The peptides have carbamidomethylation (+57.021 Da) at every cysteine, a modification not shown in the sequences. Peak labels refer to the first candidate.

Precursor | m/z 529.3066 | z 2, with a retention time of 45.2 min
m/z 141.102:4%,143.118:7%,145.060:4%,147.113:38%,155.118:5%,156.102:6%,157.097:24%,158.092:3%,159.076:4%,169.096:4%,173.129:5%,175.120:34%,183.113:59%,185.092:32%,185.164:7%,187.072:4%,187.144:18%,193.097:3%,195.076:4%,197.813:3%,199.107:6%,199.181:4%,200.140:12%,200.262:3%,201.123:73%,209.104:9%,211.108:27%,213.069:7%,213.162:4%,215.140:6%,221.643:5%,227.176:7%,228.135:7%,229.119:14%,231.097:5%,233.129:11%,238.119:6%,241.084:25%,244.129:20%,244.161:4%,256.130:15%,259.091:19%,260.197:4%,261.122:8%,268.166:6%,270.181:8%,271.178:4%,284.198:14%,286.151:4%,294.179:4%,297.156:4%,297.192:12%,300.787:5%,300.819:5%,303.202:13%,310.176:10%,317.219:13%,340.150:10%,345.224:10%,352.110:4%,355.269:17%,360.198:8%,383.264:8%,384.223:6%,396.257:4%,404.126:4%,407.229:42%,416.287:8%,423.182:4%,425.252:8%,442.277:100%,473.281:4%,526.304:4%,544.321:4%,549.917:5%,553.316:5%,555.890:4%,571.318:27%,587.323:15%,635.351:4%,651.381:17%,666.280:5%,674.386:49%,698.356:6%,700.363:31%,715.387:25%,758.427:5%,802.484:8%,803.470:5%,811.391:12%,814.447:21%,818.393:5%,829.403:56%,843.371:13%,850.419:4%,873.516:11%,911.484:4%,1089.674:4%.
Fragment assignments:
147.113 y1 +K
310.176 y2 +Y
407.229 y3 +P
674.386 y6 +PGI
802.484 y7 +K
873.516 y8 +A
185.092 b2 +SP
256.130 b3 +A
384.223 b4 +K
651.381 b7 +PGI
238.119 b3-H2O
157.097 a2
228.135 a3
268.166 int PGI
297.192 int PAK
396.257 int KPGI
Ranking:
- SPAKPGIPYK, 0.99
Molecular formula: C50H80N12O13; Monoisotopic mass: 1056.5968 Da; Precursor error: +1.8 ppm; Explained intensity: 23%; Bonds covered: 6 of 9; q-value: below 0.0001; From protein: proton-translocating NAD(P)(+) transhydrogenase (Nnt, A0A8I6A0P0); Protein positions: 101-110; Precursor neutral mass: 1056.599 Da; Order not fixed by the main ion series: S1-P2, P5-I7

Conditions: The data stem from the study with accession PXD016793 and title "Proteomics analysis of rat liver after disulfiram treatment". Sample species: Rattus norvegicus. Sample conditions: strain: Sprague-Dawley; material: liver; treatment: none (standard diet alone); dose: 0 mg/kg body weight; medium: standard diet; time: 12 weeks. The digestion used trypsin. Instrument = Q Exactive; fragmentation = HCD.